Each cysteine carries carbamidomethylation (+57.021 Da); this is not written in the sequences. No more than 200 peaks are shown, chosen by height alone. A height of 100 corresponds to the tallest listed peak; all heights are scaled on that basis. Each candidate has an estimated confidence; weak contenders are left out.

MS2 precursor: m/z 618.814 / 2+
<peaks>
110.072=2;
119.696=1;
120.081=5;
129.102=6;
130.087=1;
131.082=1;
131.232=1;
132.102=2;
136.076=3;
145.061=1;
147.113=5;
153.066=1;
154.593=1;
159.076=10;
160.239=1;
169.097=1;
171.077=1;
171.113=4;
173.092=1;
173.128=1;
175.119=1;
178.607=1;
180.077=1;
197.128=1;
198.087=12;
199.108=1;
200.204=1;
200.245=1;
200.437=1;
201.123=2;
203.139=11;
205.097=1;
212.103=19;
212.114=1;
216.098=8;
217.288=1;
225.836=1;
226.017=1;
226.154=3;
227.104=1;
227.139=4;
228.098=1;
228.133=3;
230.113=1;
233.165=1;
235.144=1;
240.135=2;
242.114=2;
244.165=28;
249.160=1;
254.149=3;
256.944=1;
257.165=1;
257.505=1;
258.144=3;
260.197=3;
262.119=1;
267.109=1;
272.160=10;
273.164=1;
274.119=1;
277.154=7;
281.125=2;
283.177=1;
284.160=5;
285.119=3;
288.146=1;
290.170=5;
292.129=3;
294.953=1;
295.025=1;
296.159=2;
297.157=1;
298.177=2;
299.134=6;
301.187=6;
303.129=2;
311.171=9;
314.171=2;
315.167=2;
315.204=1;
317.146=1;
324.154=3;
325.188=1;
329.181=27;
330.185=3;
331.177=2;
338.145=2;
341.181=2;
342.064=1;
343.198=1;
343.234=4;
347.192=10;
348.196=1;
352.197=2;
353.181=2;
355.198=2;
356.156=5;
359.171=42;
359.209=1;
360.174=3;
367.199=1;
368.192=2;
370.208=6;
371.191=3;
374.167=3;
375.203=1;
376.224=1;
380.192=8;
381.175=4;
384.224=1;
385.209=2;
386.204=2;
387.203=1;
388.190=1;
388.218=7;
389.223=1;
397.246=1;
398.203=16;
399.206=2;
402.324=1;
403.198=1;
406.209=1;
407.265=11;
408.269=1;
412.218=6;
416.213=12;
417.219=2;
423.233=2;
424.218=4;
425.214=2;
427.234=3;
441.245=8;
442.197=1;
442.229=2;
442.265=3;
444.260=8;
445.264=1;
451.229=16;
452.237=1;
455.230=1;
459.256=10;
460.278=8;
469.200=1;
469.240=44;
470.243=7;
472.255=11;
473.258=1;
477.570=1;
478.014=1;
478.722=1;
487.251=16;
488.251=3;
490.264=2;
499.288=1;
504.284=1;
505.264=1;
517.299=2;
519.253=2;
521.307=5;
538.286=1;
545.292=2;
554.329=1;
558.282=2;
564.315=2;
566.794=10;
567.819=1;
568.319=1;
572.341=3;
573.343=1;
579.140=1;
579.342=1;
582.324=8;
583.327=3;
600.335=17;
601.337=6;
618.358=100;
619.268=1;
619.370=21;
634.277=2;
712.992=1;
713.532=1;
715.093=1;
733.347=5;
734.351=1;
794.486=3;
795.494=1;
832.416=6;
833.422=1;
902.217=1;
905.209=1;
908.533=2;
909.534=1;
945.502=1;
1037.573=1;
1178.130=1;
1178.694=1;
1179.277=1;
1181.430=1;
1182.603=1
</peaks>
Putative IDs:
1) FGSIVVDQESR (0.90)
Modifications: none; Elemental formula: C53H85N15O19; Intensity explained: 4%; Protein's organism: Phaffia rhodozyma
Peak annotations:
  120.081 Imm-F
  175.119 y1
  205.097 b2
  274.119 b3-H2O
  292.129 b3
  374.167 y3-NH3
  387.203 b4-H2O
  504.284 b5
  519.253 y4
  634.277 y5
  733.347 y6
  734.351 y6 13C
  832.416 y7
  833.422 y7 13C
  945.502 y8

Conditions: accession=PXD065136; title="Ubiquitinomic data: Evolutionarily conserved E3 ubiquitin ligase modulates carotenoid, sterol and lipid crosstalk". Origin (species): Phaffia rhodozyma. The sample: strain: CBS 6938; genotype: wild type; material: cells; time: 12 h culture; extract: K-ε-GG ubiquitin remnant peptide enrichment. Protease for the digest: trypsin. The instrument was Q Exactive HF-X, and the fragmentation method was HCD.